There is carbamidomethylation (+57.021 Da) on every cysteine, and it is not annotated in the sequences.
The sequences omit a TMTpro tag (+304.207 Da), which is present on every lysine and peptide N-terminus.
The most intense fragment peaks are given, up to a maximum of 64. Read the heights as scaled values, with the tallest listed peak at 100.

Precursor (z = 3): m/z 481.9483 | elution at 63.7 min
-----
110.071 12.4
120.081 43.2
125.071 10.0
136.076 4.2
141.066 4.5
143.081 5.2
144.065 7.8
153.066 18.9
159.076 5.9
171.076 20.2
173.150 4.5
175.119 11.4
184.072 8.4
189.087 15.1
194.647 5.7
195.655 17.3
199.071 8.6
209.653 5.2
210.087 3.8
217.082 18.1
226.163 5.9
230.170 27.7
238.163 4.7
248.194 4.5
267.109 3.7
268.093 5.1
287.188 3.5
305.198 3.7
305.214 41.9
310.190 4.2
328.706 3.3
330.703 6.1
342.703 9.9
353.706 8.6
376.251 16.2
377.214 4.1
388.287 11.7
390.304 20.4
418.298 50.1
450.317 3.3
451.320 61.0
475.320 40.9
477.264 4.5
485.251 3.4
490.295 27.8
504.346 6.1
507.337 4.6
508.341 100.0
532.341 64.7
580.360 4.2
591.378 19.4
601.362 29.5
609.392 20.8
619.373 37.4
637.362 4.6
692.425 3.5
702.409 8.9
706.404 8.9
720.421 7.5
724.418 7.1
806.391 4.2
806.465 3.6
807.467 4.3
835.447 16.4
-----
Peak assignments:
y1 451.320
y1²⁺ 226.163
y2 508.341
y3 609.392
y3²⁺ 305.198
y4 724.418
b1 418.298
b2 475.320
b3 532.341
b4 619.373
b5 720.421
b6 835.447
y3-H2O 591.378
y4-H2O 706.404
y4-H2O²⁺ 353.706
b4-H2O 601.362
b5-H2O 702.409
a1 390.304
a3 504.346
a5 692.425
int(TG-H2O) 141.066
int(TG) 159.076
int(ST-H2O) 171.076
int(ST) 189.087
int(TD-H2O) 199.071
int(TD) 217.082
tag ion 305.214
Leading candidate: IGGSTDTGK
ID confidence: confident, 99%
Modified residues: only the fixed ones
Theoretical neutral mass: 1442.8226 Da
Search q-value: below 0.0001
Organism: Homo sapiens
Precursor neutral mass: 1442.823 Da
Order not shown by the fragments: none

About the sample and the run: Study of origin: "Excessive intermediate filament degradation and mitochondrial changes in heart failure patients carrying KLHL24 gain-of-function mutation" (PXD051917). Organism of origin: Homo sapiens. The protein sample was treated with trypsin for digestion. The fragmentation method was HCD, and the measurements were made on Orbitrap Exploris 480.